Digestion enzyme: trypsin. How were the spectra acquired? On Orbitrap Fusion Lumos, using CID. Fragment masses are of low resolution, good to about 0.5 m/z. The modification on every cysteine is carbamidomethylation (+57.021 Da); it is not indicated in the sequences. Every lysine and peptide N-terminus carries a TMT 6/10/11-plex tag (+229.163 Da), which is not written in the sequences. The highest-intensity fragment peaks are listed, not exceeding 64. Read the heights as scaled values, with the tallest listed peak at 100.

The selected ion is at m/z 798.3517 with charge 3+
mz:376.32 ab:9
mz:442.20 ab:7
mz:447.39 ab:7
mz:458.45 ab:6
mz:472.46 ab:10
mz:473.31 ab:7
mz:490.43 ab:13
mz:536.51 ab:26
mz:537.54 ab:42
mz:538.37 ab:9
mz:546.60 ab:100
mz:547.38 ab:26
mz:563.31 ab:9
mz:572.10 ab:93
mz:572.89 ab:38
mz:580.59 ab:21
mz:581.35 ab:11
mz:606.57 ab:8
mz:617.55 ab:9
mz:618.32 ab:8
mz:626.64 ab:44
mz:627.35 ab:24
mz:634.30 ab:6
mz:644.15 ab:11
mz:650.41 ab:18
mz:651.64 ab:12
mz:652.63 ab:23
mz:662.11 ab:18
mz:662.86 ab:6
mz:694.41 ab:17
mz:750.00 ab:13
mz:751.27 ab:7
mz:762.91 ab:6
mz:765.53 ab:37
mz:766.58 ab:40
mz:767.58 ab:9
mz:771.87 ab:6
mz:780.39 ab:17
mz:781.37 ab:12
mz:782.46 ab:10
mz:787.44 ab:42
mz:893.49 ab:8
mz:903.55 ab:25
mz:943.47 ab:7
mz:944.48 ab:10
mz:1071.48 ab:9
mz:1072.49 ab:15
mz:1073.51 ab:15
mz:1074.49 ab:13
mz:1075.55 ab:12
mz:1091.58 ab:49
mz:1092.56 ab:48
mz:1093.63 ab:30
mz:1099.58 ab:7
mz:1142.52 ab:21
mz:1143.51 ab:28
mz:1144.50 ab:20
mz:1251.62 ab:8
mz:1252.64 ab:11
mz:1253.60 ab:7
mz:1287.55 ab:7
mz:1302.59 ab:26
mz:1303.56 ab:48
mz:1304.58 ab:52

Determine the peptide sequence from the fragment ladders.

Neutral precursor mass: 2392.033 Da, from m/z 798.3517 at charge 3+.

The y-ion series, read from the C-terminus, with a start of 19.018 (water plus a proton):
y1 376.32: +357.30 = K(+229.16)
y2 490.43: +114.11 = N
y3 650.41: +159.98 = C(+57.02)
y4 765.53: +115.12 = D
y5 893.49: +127.96 = Q
y7 1091.58: +198.09 = perhaps P + T, or V + V (order unknown)
y8 1251.62: +160.04 = C(+57.02)
From the last y ion to the intact peptide (MH+): 1141.42 = a gap, not read here

Series: b; read from: N-terminus; start: a proton (1.007):
b 780.39: +779.38 = a gap, not read here
b 943.47: +163.08 = Y
b 1071.48: +128.01 = Q
b 1142.52: +71.04 = A
b 1302.59: +160.07 = C(+57.02)

Combined: {779.38}YQAC{198.09}QDCNK. These steps give only the mass of each gap.

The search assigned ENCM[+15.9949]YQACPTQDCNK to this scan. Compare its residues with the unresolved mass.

Gap 779.38 -> [+229.1629]-ENC[+57.0215]M[+15.9949] (779.315)
Gap 198.09 -> PT (198.100)
Total: 2392.032 Da calculated, 2392.033 Da from the precursor.

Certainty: almost certain
Fragment assignments: y1 376.32, y5 2+ 447.39, y2-H2O or b5 2+ 472.46, y2 490.43, y7 2+ 546.60, b7 2+ 572.10, y8 2+ 626.64, y3 650.41, y9 2+ 662.11, y4 765.53, b4 780.39, y5 893.49, b5 943.47, b6 1071.48, y7 1091.58, b7 1142.52, y8 1251.62, b8 1302.59